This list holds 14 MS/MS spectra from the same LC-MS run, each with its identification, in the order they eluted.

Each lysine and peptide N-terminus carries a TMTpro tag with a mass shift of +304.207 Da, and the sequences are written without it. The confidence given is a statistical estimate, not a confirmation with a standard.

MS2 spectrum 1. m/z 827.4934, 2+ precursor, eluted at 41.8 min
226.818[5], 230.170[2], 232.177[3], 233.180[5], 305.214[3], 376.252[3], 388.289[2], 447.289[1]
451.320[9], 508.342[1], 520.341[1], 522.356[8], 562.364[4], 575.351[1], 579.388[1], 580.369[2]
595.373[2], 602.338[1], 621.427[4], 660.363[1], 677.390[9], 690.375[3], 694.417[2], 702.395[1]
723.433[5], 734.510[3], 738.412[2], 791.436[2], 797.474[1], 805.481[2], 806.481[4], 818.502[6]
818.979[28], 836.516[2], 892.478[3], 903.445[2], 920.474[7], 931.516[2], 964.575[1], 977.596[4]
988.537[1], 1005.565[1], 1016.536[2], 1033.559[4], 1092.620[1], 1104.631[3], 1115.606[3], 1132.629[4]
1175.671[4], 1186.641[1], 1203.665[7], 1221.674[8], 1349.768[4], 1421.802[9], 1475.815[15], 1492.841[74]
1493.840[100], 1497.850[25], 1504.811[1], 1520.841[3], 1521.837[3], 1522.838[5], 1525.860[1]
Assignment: TRDNEIVAK
Assignment confidence: near certain, 99%
Alternatives: -
Precursor mass error: +1.0 ppm
Assigned peaks:
305.21  intact tag
451.32  y1
522.36  y2
562.36  b2
602.34  b8²⁺
621.43  y3
660.36  b3-NH3
677.39  b3
734.51  y4
791.44  b4
818.98  precursor-NH3²⁺
892.48  a5
903.45  b5-NH3
920.47  b5
977.60  y6
1005.57  a6
1016.54  b6-NH3
1033.56  b6
1092.62  y7
1104.63  a7
1115.61  b7-NH3
1132.63  b7
1175.67  a8
1186.64  b8-NH3
1203.67  b8
Further peaks fit a co-eluting peptide: AAQDQIGASGK (2+, m/z 827.47): b2 447.29, y2 508.34, b3 575.35, y3 595.37, b4 690.38, y5 723.43, y6 836.52, b6 931.52, y7 964.58, b7 988.54

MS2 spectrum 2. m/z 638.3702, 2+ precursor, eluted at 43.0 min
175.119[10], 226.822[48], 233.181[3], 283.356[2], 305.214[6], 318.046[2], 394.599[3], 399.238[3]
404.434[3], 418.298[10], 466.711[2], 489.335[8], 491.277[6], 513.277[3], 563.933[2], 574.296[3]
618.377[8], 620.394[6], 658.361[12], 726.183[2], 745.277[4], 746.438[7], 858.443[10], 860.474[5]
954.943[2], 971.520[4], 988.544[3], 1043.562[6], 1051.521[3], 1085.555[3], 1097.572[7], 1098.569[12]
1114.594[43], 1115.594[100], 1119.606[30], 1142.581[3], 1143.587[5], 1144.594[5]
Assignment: LAEQNQLR
Assignment confidence: near certain, 99%
Alternatives: -
Precursor mass error: -0.7 ppm
Assigned peaks:
175.12  y1
305.21  intact tag
399.24  y3-NH3
418.30  b1
489.34  b2
513.28  y4-NH3
618.38  b3
658.36  y5
746.44  b4
858.44  y7
860.47  b5
988.54  b6

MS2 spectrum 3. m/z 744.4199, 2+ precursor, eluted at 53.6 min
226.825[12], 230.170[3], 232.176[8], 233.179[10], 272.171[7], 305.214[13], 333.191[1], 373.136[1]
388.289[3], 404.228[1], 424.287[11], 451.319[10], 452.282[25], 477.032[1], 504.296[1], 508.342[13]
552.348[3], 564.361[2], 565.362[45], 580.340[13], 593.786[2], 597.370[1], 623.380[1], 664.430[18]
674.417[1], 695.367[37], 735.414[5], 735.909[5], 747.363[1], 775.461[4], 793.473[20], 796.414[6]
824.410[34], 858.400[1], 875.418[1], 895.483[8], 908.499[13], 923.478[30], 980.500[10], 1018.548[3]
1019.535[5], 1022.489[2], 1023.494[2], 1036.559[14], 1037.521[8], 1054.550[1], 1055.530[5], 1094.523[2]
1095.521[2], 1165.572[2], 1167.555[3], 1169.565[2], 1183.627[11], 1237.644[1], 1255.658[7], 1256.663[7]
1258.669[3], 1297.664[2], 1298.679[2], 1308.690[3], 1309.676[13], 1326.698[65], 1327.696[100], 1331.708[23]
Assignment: FQDEVGGK
Assignment confidence: near certain, 99%
Alternatives: -
Precursor mass error: -1.6 ppm
Assigned peaks:
305.21  intact tag
373.14  internal-QDE
424.29  a1
451.32  y1
452.28  b1
508.34  y2
552.35  a2
565.36  y3
580.34  b2
664.43  y4
695.37  b3
735.41  precursor-H2O²⁺
735.91  precursor-NH3²⁺
775.46  y5-H2O
793.47  y5
796.41  a4
824.41  b4
895.48  a5
908.50  y6
923.48  b5
980.50  b6
1018.55  y7-H2O
1019.54  y7-NH3
1036.56  y7
1037.52  b7

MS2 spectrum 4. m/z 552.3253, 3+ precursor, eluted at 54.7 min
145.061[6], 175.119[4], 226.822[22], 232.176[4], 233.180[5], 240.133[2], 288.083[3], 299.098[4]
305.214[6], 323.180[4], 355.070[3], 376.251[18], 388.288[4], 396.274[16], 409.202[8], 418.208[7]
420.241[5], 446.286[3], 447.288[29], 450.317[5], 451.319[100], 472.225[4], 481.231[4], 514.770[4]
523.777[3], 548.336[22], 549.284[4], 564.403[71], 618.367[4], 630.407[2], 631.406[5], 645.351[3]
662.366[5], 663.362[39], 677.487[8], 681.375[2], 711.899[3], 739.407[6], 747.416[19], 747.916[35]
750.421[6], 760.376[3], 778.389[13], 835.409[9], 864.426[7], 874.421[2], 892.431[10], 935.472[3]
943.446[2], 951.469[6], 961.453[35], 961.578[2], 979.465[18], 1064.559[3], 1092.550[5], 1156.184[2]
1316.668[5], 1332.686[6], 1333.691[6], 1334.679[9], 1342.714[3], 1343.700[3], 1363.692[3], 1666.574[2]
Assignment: AATDNGGSLIK
Assignment confidence: very likely, 90%
Alternatives: -
Precursor mass error: -0.4 ppm
Assigned peaks:
145.06  internal-GS
305.21  intact tag
376.25  b1
447.29  b2
451.32  y1
548.34  b3
564.40  y2
645.35  b4-H2O
663.36  b4
677.49  y3
760.38  b5-NH3
874.42  b7-NH3
961.45  b8-NH3

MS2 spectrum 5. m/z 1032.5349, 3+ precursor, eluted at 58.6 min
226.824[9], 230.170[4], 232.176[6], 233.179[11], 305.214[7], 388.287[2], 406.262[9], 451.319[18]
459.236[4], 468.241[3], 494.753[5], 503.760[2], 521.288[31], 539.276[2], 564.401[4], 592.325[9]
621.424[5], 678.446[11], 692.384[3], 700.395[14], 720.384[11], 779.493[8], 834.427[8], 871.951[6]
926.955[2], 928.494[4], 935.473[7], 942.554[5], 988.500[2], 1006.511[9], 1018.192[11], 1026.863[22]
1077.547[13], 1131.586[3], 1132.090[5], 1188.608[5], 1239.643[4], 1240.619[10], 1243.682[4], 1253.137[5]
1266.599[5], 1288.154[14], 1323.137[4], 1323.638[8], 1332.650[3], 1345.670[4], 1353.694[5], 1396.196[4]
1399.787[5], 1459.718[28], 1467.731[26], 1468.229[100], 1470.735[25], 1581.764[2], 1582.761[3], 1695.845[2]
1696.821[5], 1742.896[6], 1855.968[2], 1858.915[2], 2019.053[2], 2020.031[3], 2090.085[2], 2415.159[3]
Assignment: TDAQNTAAYIGNGDRAETYTGGLK
Assignment confidence: near certain, 99%
Alternatives: -
Precursor mass error: +0.4 ppm
Assigned peaks:
305.21  intact tag
406.26  b1
451.32  y1
521.29  b2
564.40  y2
592.33  b3
621.42  y3
678.45  y4
692.38  a4
700.40  y10²⁺
720.38  b4
779.49  y5
834.43  b5
871.95  y14²⁺
926.96  b15²⁺
928.49  y15²⁺
935.47  b6
942.55  y6
988.50  b7-H2O
1006.51  b7
1026.86  precursor-NH3³⁺
1077.55  b8
1131.59  y19²⁺
1132.09  y19²⁺+i
1188.61  y20²⁺
1240.62  b9
1243.68  y9
1266.60  b22²⁺
1288.15  y22²⁺
1323.14  b23²⁺
1323.64  b23²⁺+i
1345.67  y23²⁺
1353.69  b10
1399.79  y10
1696.82  b14
1742.90  y14
1855.97  y15
2019.05  y16
2090.09  y17

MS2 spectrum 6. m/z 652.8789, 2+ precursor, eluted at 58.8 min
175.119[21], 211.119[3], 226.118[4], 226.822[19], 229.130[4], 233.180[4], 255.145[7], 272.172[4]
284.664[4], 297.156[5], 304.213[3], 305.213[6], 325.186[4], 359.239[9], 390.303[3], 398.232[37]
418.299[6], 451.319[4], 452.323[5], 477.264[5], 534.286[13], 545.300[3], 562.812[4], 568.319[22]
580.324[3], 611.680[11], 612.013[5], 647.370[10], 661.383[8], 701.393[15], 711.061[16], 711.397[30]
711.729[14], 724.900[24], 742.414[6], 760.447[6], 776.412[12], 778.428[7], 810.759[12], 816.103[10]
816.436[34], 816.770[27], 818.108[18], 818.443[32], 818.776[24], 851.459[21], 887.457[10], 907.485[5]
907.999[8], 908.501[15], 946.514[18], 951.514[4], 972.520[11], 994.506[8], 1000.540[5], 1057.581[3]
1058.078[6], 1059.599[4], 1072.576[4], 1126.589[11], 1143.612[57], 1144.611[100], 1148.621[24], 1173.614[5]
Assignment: LGEGVGELAR
Assignment confidence: very likely, 90%
Alternatives: -
Precursor mass error: +0.9 ppm
Assigned peaks:
175.12  y1
229.13  y2-NH3
305.21  intact tag
359.24  y3
390.30  a1
418.30  b1
545.30  y5
661.38  b4
701.39  y7
760.45  b5
887.46  y9
946.51  b7
1059.60  b8

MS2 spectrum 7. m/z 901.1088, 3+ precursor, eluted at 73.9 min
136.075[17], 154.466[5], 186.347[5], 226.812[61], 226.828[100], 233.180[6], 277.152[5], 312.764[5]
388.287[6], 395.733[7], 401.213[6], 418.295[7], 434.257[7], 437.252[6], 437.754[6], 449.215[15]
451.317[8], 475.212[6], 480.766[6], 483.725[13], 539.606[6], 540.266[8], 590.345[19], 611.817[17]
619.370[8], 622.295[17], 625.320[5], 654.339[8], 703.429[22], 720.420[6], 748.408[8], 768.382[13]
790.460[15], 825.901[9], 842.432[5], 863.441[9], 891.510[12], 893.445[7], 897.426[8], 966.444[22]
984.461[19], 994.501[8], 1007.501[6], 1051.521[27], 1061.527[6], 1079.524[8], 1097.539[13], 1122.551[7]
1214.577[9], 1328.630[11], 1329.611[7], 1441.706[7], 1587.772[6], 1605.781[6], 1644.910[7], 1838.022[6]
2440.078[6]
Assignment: EYGNESIYLNYGTGTLGGTMTR
Assignment confidence: near certain, 99%
Alternatives: -
Precursor mass error: +0.7 ppm
Assigned peaks:
136.08  Y immonium
434.26  b1
622.30  y6
654.34  b3
768.38  b4
893.45  y9
897.43  b5
966.44  b6-H2O
984.46  b6
994.50  y10
1051.52  y11
1079.52  b7-H2O
1097.54  b7
1214.58  y12
1328.63  y13
1441.71  y14

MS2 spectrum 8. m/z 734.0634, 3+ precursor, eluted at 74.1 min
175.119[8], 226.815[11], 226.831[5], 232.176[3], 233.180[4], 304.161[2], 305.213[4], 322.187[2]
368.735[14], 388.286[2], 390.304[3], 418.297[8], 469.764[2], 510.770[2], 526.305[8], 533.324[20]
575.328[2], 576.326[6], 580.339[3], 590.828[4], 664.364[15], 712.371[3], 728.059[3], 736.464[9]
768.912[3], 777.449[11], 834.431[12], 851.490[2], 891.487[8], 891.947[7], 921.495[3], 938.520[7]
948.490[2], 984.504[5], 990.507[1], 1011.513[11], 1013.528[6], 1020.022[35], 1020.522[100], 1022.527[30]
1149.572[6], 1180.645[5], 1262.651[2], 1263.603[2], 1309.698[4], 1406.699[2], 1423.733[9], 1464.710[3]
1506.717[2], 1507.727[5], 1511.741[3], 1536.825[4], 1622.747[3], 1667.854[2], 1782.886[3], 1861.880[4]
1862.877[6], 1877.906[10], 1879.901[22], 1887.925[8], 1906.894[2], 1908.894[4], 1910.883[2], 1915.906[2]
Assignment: LDMLNEELSDKER
Assignment confidence: near certain, 99%
Alternatives: -
Precursor mass error: -0.8 ppm
Assigned peaks:
175.12  y1
304.16  y2
305.21  intact tag
368.74  y3²⁺
390.30  a1
418.30  b1
469.76  y5²⁺
526.31  y6²⁺
533.32  b2
590.83  y7²⁺
664.36  b3
712.37  y9²⁺
728.06  precursor-H2O³⁺
736.46  y3
768.91  y10²⁺
777.45  b4
834.43  y11²⁺
851.49  y4
891.49  b5
891.95  y12²⁺
921.50  y5-NH3
938.52  y5
1013.53  b12²⁺
1149.57  b7
1180.65  y7
1262.65  b8
1309.70  y8
1406.70  y9-NH3
1423.73  y9
1464.71  b10
1536.83  y10
1667.85  y11
1782.89  y12

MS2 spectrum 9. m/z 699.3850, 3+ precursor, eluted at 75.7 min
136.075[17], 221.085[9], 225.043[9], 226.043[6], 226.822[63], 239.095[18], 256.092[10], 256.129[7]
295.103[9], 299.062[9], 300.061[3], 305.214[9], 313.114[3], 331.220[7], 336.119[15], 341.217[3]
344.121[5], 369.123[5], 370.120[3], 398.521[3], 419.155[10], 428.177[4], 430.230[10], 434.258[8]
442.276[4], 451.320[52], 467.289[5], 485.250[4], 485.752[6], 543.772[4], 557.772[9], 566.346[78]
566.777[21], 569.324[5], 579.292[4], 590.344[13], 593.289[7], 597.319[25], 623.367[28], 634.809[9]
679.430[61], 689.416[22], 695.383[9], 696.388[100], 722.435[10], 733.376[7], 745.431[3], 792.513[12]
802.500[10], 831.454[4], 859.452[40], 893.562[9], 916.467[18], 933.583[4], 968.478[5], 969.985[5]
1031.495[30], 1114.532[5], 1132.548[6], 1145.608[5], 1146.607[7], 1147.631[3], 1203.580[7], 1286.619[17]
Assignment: EYVYGDTATLLDK
Assignment confidence: near certain, 99%
Alternatives: -
Precursor mass error: -0.1 ppm
Assigned peaks:
136.08  Y immonium
305.21  intact tag
336.12  internal-YGD
434.26  b1
451.32  y1
566.35  y2
569.32  a2
597.32  b2
679.43  y3
696.39  b3
792.51  y4
831.45  a4
859.45  b4
893.56  y5
916.47  b5
1031.50  b6
1114.53  b7-H2O
1132.55  b7
1203.58  b8
1286.62  b9-H2O

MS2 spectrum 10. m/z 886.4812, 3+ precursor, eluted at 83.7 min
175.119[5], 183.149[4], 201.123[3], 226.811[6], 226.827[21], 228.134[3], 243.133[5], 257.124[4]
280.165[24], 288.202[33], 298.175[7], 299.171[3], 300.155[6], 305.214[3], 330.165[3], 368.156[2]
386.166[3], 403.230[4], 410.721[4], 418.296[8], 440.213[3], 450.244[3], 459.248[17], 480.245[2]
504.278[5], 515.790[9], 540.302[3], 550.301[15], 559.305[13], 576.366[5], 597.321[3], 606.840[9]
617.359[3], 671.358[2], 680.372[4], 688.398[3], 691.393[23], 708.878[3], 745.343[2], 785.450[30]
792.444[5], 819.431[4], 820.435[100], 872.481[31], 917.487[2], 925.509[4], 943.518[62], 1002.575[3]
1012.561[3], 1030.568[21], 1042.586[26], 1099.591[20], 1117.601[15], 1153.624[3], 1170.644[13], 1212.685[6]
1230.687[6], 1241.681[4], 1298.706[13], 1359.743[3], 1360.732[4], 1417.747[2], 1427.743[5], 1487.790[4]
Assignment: LGTDEPLSLEGAQVASPALTDLR
Assignment confidence: near certain, 99%
Alternatives: -
Precursor mass error: -1.0 ppm
Assigned peaks:
175.12  y1
201.12  internal-LS
228.13  internal-QV
243.13  internal-LE
257.12  internal-GAQ
280.17  internal-PLS-H2O
288.20  y2
298.18  internal-PLS
299.17  internal-AQV
300.16  internal-LEG
305.21  intact tag
330.17  internal-SLE
386.17  internal-EGAQ
403.23  y3
418.30  b1
504.28  y4
540.30  internal-PLSLE
576.37  b3
597.32  internal-PLSLEG
617.36  y5
688.40  y6
691.39  b4
785.45  y7
792.44  a5
820.44  b5
872.48  y8
917.49  b6
925.51  y9-H2O
943.52  y9
1002.58  a7
1012.56  b7-H2O
1030.57  b7
1042.59  y10
1099.59  b8-H2O
1117.60  b8
1153.62  y11-NH3
1170.64  y11
1212.69  b9-H2O
1230.69  b9
1241.68  y12
1298.71  y13
1427.74  y14
1487.79  b12

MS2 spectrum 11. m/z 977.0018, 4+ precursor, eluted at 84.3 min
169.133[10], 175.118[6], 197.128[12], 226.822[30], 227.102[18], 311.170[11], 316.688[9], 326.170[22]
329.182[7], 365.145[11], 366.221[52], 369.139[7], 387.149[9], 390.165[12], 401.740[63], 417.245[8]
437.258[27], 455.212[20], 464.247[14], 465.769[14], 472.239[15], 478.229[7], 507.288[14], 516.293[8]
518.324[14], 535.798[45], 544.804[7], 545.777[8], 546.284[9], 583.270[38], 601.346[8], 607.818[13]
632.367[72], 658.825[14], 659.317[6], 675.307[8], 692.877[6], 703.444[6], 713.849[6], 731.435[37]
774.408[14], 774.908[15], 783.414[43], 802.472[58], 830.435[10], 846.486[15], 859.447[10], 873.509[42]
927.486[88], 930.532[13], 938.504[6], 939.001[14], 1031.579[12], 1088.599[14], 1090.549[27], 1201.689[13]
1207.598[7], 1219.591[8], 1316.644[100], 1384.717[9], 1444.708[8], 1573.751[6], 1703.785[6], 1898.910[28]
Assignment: GGVNVAAGTGISNYINTIPVEEQPEYPGNLELER
Assignment confidence: near certain, 99%
Alternatives: -
Precursor mass error: -0.9 ppm
Assigned peaks:
169.13  internal-PV-CO
175.12  y1
197.13  internal-PV
227.10  internal-PE
311.17  internal-INT-H2O
326.17  internal-PVE
329.18  internal-INT
365.15  internal-SNY
369.14  internal-EEQ-H2O
387.15  internal-EEQ
390.17  internal-PEY
417.25  y3
455.21  internal-PVEE
464.25  y8²⁺
478.23  internal-ISNY
518.32  b3
545.78  y9²⁺
546.28  y4
583.27  internal-PVEEQ
632.37  b4
658.83  y11²⁺
703.44  a5
713.85  y12-H2O²⁺
731.44  b5
802.47  b6
830.44  y7
873.51  b7
927.49  y8
930.53  b8
1031.58  b9
1088.60  b10
1090.55  y9
1201.69  b11
1219.59  y10
1316.64  y11
1444.71  y12
1573.75  y13
1898.91  y16

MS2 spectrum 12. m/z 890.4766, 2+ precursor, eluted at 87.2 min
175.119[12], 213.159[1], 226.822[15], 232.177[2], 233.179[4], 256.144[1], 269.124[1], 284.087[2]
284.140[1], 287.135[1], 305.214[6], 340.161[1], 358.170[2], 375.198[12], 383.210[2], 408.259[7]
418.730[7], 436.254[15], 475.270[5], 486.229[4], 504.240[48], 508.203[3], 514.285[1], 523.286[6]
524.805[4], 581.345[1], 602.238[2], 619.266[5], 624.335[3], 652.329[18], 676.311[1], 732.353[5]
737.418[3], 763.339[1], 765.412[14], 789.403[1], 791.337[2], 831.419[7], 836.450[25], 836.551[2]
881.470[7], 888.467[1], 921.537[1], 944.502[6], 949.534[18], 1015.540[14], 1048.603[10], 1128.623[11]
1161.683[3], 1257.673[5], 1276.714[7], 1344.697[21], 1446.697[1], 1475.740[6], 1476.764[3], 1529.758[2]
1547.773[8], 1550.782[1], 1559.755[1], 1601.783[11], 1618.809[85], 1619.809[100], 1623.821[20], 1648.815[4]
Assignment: MSEIAIVLDEAER
Assignment confidence: near certain, 99%
Alternatives: -
Precursor mass error: -1.3 ppm
Assigned peaks:
175.12  y1
213.16  internal-IV
287.14  y2-NH3
305.21  intact tag
358.17  y3-NH3
375.20  y3
408.26  a1
436.25  b1
486.23  y4-H2O
504.24  y4
523.29  b2
602.24  y5-NH3
619.27  y5
624.34  a3
652.33  b3
732.35  y6
737.42  a4
765.41  b4
831.42  y7
836.45  b5
881.47  precursor-H2O²⁺
921.54  a6
944.50  y8
949.53  b6
1015.54  y9
1048.60  b7
1128.62  y10
1161.68  b8
1257.67  y11
1276.71  b9
1344.70  y12

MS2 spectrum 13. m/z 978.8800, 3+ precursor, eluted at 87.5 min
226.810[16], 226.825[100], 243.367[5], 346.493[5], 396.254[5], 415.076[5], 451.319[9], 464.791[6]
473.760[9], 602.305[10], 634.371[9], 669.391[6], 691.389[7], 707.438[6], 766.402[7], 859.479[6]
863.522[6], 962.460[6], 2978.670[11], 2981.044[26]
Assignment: TDLGPASQEVDLIISVEGVQQK
Assignment confidence: very likely, 90%
Alternatives: -
Precursor mass error: -0.8 ppm
Assigned peaks:
451.32  y1
634.37  b3
691.39  b4
707.44  y3
859.48  b6
863.52  y5

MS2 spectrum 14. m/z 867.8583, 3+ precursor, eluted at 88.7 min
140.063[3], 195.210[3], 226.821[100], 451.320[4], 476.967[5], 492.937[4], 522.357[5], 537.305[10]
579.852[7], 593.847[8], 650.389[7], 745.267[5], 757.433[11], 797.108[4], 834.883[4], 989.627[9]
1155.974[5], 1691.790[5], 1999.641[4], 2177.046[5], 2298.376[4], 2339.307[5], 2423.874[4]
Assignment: LGVASHFGLLVDVPTIGVAK
Assignment confidence: very likely, 90%
Alternatives: -
Precursor mass error: -0.8 ppm
Assigned peaks:
451.32  y1
522.36  y2
537.31  b8²⁺
593.85  b9²⁺
650.39  b10²⁺
757.43  b12²⁺
989.63  y7

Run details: Enzyme used for proteolysis: trypsin. MS instrument: Orbitrap Fusion Lumos.